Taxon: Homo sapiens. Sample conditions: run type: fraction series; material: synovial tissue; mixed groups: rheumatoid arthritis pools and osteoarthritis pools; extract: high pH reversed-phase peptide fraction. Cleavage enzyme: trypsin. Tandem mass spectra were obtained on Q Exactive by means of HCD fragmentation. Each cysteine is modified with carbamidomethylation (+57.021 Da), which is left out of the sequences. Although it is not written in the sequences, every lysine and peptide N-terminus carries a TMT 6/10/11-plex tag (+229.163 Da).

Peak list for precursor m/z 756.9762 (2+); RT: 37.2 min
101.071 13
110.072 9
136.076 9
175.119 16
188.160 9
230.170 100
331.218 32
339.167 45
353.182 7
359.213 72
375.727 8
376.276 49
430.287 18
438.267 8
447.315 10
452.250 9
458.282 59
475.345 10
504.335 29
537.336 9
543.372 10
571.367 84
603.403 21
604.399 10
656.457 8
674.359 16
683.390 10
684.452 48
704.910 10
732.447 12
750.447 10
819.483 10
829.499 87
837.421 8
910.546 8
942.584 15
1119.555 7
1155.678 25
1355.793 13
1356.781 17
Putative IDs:
1. EVLLPEVGAK (99%)
Molecular formula: C64[13C]8H123N13[15N]2O19 | Theoretical neutral mass: 1511.9329 Da | Precursor error: +3.3 ppm | Matched intensity: 70% | Bonds covered: 9 of 9 | Source protein: Mannosyl-oligosaccharide glucosidase (MOGS, Q13724) | Species: Homo sapiens | Precursor neutral mass: 1511.938 Da | Order not shown by the fragments: none
Peak annotations:
mz,ion
376.276,y1+
447.315,y2+
504.335,y3+
603.403,y4+
732.447,y5+
829.499,y6+
942.584,y7+
359.213,b1+
458.282,b2+
571.367,b3+
684.452,b4+
910.546,b6+
331.218,a1+
430.287,a2+
543.372,a3+
656.457,a4+
230.170,intact tag